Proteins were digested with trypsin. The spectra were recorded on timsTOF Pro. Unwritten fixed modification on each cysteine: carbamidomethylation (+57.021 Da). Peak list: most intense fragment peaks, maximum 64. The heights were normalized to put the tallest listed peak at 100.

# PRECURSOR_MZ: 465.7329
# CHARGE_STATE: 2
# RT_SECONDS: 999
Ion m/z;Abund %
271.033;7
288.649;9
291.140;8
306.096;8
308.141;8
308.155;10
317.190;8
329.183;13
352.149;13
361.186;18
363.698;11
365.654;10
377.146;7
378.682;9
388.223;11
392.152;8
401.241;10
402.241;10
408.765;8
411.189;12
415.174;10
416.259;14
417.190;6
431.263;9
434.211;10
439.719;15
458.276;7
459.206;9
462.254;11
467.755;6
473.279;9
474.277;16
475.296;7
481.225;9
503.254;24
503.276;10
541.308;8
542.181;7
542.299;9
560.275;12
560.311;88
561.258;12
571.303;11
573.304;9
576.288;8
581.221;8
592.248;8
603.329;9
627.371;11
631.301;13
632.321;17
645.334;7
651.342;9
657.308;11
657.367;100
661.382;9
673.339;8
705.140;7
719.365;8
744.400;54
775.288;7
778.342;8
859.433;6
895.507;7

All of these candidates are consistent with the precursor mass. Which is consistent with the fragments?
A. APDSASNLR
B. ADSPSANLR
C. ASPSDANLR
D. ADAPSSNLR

Candidate B, ADSPSANLR. The matched b and y ions number 3 for A, 7 for B, 3 for C and 3 for D.

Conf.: very strong, 99%
Fragment matches: y6(2+) at 329.183, y7-18(2+) at 363.698, y3 at 402.241, y4 at 473.279, y5-18 at 542.299, y5 at 560.311, y6 at 657.367, y7 at 744.400, y8 at 859.433